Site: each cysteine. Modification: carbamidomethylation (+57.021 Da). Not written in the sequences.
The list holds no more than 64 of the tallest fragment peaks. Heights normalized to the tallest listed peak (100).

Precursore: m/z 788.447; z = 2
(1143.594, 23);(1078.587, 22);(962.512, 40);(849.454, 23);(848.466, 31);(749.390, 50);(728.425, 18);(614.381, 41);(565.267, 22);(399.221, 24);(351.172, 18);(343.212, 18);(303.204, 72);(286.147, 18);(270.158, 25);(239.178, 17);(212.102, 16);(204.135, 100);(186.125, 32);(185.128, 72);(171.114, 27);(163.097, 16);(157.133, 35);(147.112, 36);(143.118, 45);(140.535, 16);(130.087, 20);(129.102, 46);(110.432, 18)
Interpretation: IAVDVNHVNPTIVGK
ID confidence: 99%
Lower-ranked matches: -
Mods: none | Molecular formula: C70H118N20O21 | Explained intensity: 80% | From protein: tRNA uridine(34) hydroxylase (trhO, Q04MY5) | Species: Streptococcus pneumoniae | Order taken from the database: I1-A2, V3-D4, N6-H7, P10-I12
Ions assigned:
| m/z | ion |
|---|---|
| 147.112 | y_1 +K |
| 204.135 | y_2 +G |
| 303.204 | y_3 +V |
| 614.381 | y_6 +PTI |
| 728.425 | y_7 +N |
| 1078.587 | y_10 +NHV |
| 185.128 | b_2 +IA |
| 399.221 | b_4 +VD |
| 749.390 | b_7 +VNH |
| 848.466 | b_8 +V |
| 962.512 | b_9 +N |
| 129.102 | y_1-H2O |
| 130.087 | y_1-NH3 |
| 186.125 | y_2-H2O |
| 1143.594 | b_11-NH3 |
| 157.133 | a_2 |
| 143.118 | internal AV-CO |
| 171.114 | internal AV |
| 212.102 | internal NP |

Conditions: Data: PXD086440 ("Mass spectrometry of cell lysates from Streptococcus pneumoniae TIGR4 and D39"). Organisms in this study: Streptococcus pneumoniae TIGR4 and Streptococcus pneumoniae D39. The protease used was trypsin. Instrument of acquisition: Q Exactive HF.